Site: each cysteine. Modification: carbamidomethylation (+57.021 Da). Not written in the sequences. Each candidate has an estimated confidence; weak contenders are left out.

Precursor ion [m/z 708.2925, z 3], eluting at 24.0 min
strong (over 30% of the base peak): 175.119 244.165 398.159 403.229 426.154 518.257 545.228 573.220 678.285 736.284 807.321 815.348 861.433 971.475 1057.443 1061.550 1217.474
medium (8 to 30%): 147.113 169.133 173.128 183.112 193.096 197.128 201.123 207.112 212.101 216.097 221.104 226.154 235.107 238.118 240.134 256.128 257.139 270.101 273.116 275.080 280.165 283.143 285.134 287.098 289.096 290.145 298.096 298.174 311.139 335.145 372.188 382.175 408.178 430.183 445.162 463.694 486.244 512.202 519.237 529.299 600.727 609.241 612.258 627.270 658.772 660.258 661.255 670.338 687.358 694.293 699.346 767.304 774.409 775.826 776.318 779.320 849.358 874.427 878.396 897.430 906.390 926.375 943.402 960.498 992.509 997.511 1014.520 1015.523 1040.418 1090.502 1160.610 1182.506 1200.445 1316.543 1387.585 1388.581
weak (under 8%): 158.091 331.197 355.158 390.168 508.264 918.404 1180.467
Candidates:
* AGCHFYAVCNQHCDIDR: 0.99
PTMs: only the fixed ones | Intensity explained: 63% | Bond coverage: 14 of 16 | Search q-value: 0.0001 | From protein: Mucin-5B (MUC5B, Q9HC84) | Protein positions: 4965-4981 | Precursor neutral mass: 2121.856 Da | Residues whose order the peaks leave open: A1-C3
Labelled peaks:
y5	678.285
y6	815.348
y1	175.119
y3	403.229
b7	807.321
a4	398.159
b5	573.220
y9	1217.474
a5	545.228
b4	426.154
b6	736.284
y8	1057.443
y4	518.257
b8	906.390
y9^2+	609.241
CH internal	298.096
FY-28 internal	283.143
y12^2+	775.826
HF-28 internal	257.139
HF internal	285.134
FY internal	311.139
FYA internal	382.175
y7-17	926.375
YA internal	235.107
y6^2+	408.178
y10^2+	658.772
y7	943.402
y2	290.145
y9-17^2+	600.727
y13^2+	849.358
y7-17^2+	463.694
YA-28 internal	207.112
y11^2+	694.293
y14^3+	612.258
y9-17	1200.445
y10	1316.543
a8	878.396
CN internal	275.080
b3	289.096
y11 M+1	1388.581
y11	1387.585
y8-17	1040.418
CH-28 internal	270.101
y5-17	661.255
y12-17^2+	767.304
CHF internal	445.162
HFYA internal	519.237
y2-17	273.116
y1-17	158.091
b10	1180.467

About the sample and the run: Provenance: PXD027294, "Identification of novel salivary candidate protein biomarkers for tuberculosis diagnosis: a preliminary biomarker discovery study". organism=Homo sapiens. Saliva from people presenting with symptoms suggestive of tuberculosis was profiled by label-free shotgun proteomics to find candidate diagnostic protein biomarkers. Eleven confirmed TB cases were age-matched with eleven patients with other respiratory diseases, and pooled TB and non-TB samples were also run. Sample conditions: material: saliva. The protein sample was treated with trypsin for digestion. Data were collected with HCD fragmentation on Q Exactive.